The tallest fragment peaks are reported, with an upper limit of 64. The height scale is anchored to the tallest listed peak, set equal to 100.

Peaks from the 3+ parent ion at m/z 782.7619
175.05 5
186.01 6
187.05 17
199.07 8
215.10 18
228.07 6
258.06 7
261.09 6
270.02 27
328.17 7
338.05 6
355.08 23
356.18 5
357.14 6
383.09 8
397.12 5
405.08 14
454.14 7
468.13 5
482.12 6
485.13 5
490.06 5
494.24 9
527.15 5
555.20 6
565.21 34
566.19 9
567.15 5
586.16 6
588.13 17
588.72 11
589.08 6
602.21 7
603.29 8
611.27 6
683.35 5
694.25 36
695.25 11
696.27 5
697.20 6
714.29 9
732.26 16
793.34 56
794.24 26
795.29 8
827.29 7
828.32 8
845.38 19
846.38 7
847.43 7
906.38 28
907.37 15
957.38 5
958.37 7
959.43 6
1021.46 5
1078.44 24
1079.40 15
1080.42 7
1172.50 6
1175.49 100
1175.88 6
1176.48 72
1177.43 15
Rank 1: TLIFEQIINVPGDIVEAGVYR
Estimated confidence: 99%
Elemental formula: C108H172N26O32; Theoretical neutral mass: 2345.2631 Da; Mass error: +0.3 ppm; Share of listed intensity explained: 59%; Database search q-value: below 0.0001; Source protein: dTDP-6-deoxy-L-hexose 3-O-methyltransferase (Tery_3108, Q10ZT3); Residues: 52-72; Species: Trichodesmium erythraeum; Precursor neutral mass: 2345.264 Da
Peaks accounted for: y1+ at 175.05, y2+ at 338.05, y4+ at 494.24, y5+ at 565.21, y6+ at 694.25, y7+ at 793.34, y7++ at 397.12, y8+ at 906.38, y9+ at 1021.46, y10+ at 1078.44, y11+ at 1175.49, y11++ at 588.13, b2+ at 215.10, b3+ at 328.17, b6+ at 732.26, b7+ at 845.38, b8+ at 958.37, b6-H2O+ at 714.29, b7-NH3+ at 828.32, a2+ at 187.05, y5+ iso1 at 566.19, y6+ iso1 at 695.25, y7+ iso1 at 794.24, b7+ iso1 at 846.38, y8+ iso1 at 907.37, y10+ iso1 at 1079.40

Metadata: The sample derives from Trichodesmium erythraeum IMS101. Conditions of this sample: strain: IMS101. Proteins were digested with trypsin. MS used: Orbitrap Fusion. MS2 resolution: low (0.5 m/z tolerance).